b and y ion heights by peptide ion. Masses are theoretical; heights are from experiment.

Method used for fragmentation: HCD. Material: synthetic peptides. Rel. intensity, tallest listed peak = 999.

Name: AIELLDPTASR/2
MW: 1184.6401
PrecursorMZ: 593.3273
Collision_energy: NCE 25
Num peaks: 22
175.119 18 y_1
185.128 493 b_2
262.151 28 y_2
266.148 47 y_5++
314.171 584 b_3
323.661 15 y_6++
333.188 20 y_3
380.203 20 y_7++
427.255 521 b_4
434.236 22 y_4
436.745 19 y_8++
501.267 143 y_9++
531.289 999 y_5
540.339 189 b_5
557.809 25 y_10++
646.315 967 y_6
655.366 102 b_6
759.400 749 y_7
872.484 465 y_8
924.504 2 b_9
1001.526 559 y_9
1011.536 3 b_10

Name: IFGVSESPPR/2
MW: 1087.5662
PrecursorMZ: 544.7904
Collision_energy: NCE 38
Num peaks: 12
175.119 379 y_1
261.160 470 b_2
318.181 334 b_3
369.224 147 y_3
456.257 310 y_4
488.248 100 y_9++
585.299 172 y_5
672.331 733 y_6
771.400 149 y_7
828.421 999 y_8
914.462 93 b_9
975.489 318 y_9

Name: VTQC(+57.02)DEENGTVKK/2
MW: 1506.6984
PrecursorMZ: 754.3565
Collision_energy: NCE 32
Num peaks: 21
147.113 325 y_1
201.123 371 b_2
275.208 494 y_2
329.182 64 b_3
374.276 146 y_3
475.324 105 y_4
489.213 76 b_4
532.345 575 y_5
590.269 175 y_10++
604.240 79 b_5
646.388 220 y_6
654.298 307 y_11++
704.822 833 y_12++
733.282 55 b_6
775.431 198 y_7
862.325 67 b_7
904.473 269 y_8
1019.500 544 y_9
1179.531 999 y_10
1307.590 211 y_11
1408.637 49 y_12

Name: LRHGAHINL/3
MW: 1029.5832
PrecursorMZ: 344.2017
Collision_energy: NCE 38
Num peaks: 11
132.102 97 y_1
204.129 52 b_3++
232.640 62 b_4++
246.145 12 y_2
268.159 37 b_5++
270.192 166 b_2
336.688 150 b_6++
407.251 31 b_3
464.273 176 b_4
535.310 999 b_5
672.369 225 b_6

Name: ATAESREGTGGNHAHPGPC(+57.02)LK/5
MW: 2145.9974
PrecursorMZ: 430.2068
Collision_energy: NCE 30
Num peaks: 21
147.113 152 y_1
173.092 682 b_2
259.144 47 y_4++
260.197 44 y_2
336.181 754 y_6++
404.710 47 y_7++
449.219 79 y_13+++
508.758 135 y_9++
511.241 77 y_15+++
517.280 152 y_4
525.242 72 b_16+++
544.249 62 b_17+++
563.274 87 y_16+++
574.302 259 y_5
592.285 686 y_17+++
594.291 88 y_11++
622.801 161 y_12++
635.299 999 y_18+++
658.978 334 y_19+++
671.354 608 y_6
808.413 73 y_7

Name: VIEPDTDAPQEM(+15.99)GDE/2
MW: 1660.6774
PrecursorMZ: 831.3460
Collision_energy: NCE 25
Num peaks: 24
148.060 168 y_1
213.160 378 b_2
263.087 98 y_2
320.109 125 y_3
342.202 257 b_3
439.255 5 b_4
467.144 252 y_4
554.282 27 b_5
596.187 141 y_5
655.330 55 b_6
724.245 18 y_6
770.357 98 b_7
821.298 999 y_7
841.394 507 b_8
892.335 138 y_8
938.447 18 b_9
1007.362 18 y_9
1066.505 91 b_10
1108.410 13 y_10
1195.548 82 b_11
1320.490 135 y_12
1342.583 45 b_12
1399.605 13 b_13
1449.532 8 y_13

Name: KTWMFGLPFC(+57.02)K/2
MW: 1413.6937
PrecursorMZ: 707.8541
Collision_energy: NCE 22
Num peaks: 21
147.113 130 y_1
230.150 236 b_2
307.143 172 y_2
416.229 67 b_3
454.212 32 y_3
547.270 197 b_4
551.265 999 y_4
593.283 23 y_9++
634.801 58 b_10++
643.807 84 y_10++
664.349 70 y_5
694.338 268 b_5
721.370 425 y_6
751.360 35 b_6
864.444 682 b_7
868.439 413 y_7
999.479 211 y_8
1108.565 119 b_9
1185.558 421 y_9
1268.595 145 b_10
1286.606 559 y_10

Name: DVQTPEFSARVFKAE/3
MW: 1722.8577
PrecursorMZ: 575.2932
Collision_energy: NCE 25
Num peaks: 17
148.060 120 y_1
215.103 248 b_2
219.098 12 y_2
343.161 145 b_3
347.193 20 y_3
444.209 109 b_4
454.253 29 y_8++
494.261 15 y_4
527.788 76 y_9++
566.275 35 b_10++
592.309 36 y_10++
640.835 999 y_11++
691.359 730 y_12++
755.388 382 y_13++
788.910 26 b_14++
1054.568 19 y_9
1280.663 35 y_11

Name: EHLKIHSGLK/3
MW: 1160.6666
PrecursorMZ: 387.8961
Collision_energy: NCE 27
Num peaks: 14
147.113 999 y_1
260.197 74 y_2
267.109 302 b_2
271.158 167 y_5++
317.218 62 y_3
327.700 104 y_6++
380.193 84 b_3
391.748 179 y_7++
404.250 372 y_4
448.290 390 y_8++
451.746 175 b_8++
508.288 234 b_4
541.309 219 y_5
654.393 252 y_6